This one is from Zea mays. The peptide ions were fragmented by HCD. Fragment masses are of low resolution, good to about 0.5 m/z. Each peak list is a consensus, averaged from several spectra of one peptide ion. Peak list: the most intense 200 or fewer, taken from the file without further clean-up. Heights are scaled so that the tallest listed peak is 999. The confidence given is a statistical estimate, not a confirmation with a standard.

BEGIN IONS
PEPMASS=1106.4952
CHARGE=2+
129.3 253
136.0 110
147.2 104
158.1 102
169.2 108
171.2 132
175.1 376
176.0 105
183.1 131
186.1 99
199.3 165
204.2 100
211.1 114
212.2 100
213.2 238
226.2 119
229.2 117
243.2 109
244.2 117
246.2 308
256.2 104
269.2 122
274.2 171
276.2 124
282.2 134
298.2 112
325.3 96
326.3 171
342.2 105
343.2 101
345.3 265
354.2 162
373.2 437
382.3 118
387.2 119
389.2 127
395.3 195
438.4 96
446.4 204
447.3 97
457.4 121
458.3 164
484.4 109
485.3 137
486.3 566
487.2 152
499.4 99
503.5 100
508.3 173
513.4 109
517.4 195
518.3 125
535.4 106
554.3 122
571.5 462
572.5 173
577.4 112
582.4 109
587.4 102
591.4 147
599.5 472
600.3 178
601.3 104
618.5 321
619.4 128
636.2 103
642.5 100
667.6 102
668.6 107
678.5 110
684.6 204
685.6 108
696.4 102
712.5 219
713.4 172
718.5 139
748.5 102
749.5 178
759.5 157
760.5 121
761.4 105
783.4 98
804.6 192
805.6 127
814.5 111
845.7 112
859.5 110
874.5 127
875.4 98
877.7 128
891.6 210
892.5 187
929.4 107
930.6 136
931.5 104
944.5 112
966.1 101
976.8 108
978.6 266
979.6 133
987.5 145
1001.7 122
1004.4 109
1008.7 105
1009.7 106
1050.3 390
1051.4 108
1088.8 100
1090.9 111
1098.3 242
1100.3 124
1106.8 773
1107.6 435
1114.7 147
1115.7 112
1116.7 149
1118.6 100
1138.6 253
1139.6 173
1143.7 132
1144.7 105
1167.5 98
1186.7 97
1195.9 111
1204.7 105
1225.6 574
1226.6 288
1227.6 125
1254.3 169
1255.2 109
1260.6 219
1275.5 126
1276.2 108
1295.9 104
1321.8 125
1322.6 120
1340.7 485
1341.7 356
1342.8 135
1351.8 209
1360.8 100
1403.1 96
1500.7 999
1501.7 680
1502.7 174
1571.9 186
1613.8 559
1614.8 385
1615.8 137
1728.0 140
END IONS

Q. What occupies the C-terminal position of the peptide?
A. Arginine, written R.

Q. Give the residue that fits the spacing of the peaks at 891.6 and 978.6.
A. A difference of 87.0 is observed; it matches serine (S), residue mass 87.0.

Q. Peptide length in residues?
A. Residue count: 19.

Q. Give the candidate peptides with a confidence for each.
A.
* LPDC(+57.02)LLC(+57.02)DSC(+57.02)SSWTATVAR	very strong

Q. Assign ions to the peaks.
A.
175.1	y1+
246.2	y2+
345.3	y3+
446.4	y4+
517.4	y5+
618.5	y6+
804.6	y7+
891.6	y8+
978.6	y9+
1138.6	y10+
1225.6	y11+
1340.7	y12+
1500.7	y13+
1613.8	y14+
1001.7	y17++
1050.3	y18++
211.1	b2+
326.3	b3+
486.3	b4+
599.5	b5+
712.5	b6+
987.5	b8+
229.2	y2-NH3+
499.4	y5-H2O+
874.5	y8-NH3+
183.1	a2+
298.2	a3+
458.3	a4+
571.5	a5+
487.2	b4+ iso1
600.3	b5+ iso1
619.4	y6+ iso1
805.6	y7+ iso1
979.6	y9+ iso1
1139.6	y10+ iso1
1226.6	y11+ iso1
1341.7	y12+ iso1
1501.7	y13+ iso1
1614.8	y14+ iso1

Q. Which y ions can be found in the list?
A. y1, y2, y3, y4, y5, y6, y7, y8, y9, y10, y11, y12, y13, y14, y17 and y18.

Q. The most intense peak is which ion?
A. Peak at m/z 1500.7, assigned y13+: the last 13 residues (CDSCSSWTATVAR), charge 1+.